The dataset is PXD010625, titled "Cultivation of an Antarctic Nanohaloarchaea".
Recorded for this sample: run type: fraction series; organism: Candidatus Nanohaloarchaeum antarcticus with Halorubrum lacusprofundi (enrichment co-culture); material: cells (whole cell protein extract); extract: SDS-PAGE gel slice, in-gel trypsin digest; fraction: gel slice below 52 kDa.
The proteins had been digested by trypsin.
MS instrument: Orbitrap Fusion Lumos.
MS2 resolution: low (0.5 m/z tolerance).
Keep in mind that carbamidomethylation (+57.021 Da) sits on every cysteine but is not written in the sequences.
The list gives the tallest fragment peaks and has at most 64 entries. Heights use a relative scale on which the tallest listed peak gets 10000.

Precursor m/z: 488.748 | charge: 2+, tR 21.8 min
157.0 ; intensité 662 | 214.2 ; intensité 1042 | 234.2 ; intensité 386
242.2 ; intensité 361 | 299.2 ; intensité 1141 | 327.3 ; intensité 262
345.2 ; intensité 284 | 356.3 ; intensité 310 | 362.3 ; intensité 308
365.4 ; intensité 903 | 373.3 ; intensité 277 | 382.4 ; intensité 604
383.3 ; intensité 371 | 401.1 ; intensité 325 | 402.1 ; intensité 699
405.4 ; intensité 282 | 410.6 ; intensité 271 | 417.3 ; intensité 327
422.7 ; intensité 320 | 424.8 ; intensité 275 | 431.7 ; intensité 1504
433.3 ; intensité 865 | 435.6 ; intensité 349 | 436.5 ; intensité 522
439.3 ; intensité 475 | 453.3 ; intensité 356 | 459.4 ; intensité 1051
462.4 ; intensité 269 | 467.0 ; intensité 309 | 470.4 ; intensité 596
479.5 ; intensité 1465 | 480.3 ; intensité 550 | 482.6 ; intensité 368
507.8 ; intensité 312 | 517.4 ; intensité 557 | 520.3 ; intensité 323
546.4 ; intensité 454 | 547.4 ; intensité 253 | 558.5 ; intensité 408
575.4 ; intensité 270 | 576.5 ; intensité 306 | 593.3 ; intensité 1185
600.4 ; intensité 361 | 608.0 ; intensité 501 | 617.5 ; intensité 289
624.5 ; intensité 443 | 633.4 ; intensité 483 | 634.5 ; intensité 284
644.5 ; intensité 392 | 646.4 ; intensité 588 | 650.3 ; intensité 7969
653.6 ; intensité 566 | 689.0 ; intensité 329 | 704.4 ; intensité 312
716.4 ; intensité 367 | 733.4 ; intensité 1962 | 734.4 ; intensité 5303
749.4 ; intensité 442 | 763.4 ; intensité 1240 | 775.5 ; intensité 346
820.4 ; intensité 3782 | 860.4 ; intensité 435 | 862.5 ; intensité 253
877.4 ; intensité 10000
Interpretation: VGGLGCAQSK
Certainty: near certain
Modified residues: only the fixed ones; Formula: C39H69N13O14S; Bond coverage: 8 of 9; Neutral mass: 975.481 Da
Ion assignments: 234.2 [y2], 362.3 [y3], 433.3 [y4], 593.3 [y5], 650.3 [y6], 763.4 [y7], 820.4 [y8], 877.4 [y9], 214.2 [b3], 327.3 [b4], 345.2 [y3-NH3], 633.4 [y6-NH3], 860.4 [y9-NH3], 299.2 [a4], 479.5 [prec-H2O(2+)]